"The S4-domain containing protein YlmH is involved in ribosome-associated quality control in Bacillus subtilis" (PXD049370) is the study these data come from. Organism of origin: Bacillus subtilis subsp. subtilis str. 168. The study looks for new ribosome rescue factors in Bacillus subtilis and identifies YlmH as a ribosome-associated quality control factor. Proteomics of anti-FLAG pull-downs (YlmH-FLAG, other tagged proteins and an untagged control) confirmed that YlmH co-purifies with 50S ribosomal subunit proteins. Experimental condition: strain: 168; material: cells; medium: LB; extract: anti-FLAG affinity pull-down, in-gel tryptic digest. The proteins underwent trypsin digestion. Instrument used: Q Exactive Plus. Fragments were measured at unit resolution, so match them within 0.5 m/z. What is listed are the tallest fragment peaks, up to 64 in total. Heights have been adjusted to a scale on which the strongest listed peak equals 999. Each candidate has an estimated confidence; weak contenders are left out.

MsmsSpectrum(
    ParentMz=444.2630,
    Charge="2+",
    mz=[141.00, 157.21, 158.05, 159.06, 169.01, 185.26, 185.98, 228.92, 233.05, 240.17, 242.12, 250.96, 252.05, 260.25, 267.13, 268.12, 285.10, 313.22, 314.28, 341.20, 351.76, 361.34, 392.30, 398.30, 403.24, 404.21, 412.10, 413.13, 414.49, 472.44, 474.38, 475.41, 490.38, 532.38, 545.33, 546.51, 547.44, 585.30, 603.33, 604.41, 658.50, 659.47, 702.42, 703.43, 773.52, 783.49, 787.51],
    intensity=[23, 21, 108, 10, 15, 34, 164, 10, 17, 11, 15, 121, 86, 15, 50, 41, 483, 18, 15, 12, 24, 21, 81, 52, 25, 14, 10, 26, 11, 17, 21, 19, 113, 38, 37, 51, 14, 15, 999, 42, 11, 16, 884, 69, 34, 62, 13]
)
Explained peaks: [(361.34, "y3"), (490.38, "y4"), (603.33, "y5"), (702.42, "y6"), (351.76, "y6^2"), (773.52, "y7"), (185.98, "b2"), (285.10, "b3"), (398.30, "b4"), (267.13, "b3-H2O"), (158.05, "a2"), (604.41, "y5+i"), (703.43, "y6+i")]
Suggested sequence: NAVIETLK
Assignment confidence: firm
Modified residues: none | Precursor error: -1.1 ppm | Share of listed intensity explained: 76% | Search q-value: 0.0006 | Taxon: Bacillus subtilis | Residues the ladder does not order: T6-K8